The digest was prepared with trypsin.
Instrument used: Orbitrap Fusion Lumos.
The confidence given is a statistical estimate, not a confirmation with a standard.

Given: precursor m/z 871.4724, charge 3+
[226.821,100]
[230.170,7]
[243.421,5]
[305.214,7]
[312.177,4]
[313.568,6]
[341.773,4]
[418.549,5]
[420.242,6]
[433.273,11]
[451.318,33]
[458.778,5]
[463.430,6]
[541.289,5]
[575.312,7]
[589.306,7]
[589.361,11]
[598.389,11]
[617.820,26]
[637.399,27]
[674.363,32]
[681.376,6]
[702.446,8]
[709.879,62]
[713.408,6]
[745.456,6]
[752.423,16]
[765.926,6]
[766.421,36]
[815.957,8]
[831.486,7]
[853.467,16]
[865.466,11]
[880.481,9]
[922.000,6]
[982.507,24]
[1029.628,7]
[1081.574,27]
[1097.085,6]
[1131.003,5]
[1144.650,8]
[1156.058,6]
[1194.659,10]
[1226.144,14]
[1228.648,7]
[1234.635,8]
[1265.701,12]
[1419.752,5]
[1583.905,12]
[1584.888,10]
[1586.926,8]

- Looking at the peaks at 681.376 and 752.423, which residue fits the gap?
  They sit 71.047 apart, and that matches alanine (A) (residue mass 71.037).

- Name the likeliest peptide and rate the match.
  (tmtpro)-DRESGGTGLGLAIVETAIQQHR (99%)

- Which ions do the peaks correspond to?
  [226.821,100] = ?
[230.170,7] = ?
[243.421,5] = ?
[305.214,7] = cleaved tag
[312.177,4] = y2+
[313.568,6] = ?
[341.773,4] = ?
[418.549,5] = ?
[420.242,6] = b1+
[433.273,11] = ?
[451.318,33] = ?
[458.778,5] = ?
[463.430,6] = ?
[541.289,5] = y9++
[575.312,7] = ?
[589.306,7] = b9++
[589.361,11] = ?
[598.389,11] = ?
[617.820,26] = b10++
[637.399,27] = ?
[674.363,32] = b11++
[681.376,6] = y5+
[702.446,8] = ?
[709.879,62] = b12++
[713.408,6] = ?
[745.456,6] = ?
[752.423,16] = y6+
[765.926,6] = ?
[766.421,36] = b13++
[815.957,8] = b14++
[831.486,7] = ?
[853.467,16] = y7+
[865.466,11] = prec-H2O+++
[880.481,9] = b15++
[922.000,6] = b16-H2O++
[982.507,24] = y8+
[1029.628,7] = ?
[1081.574,27] = y9+
[1097.085,6] = y21++
[1131.003,5] = ?
[1144.650,8] = ?
[1156.058,6] = ?
[1194.659,10] = y10+
[1226.144,14] = ?
[1228.648,7] = ?
[1234.635,8] = b10+
[1265.701,12] = y11+
[1419.752,5] = ?
[1583.905,12] = ?
[1584.888,10] = ?
[1586.926,8] = ?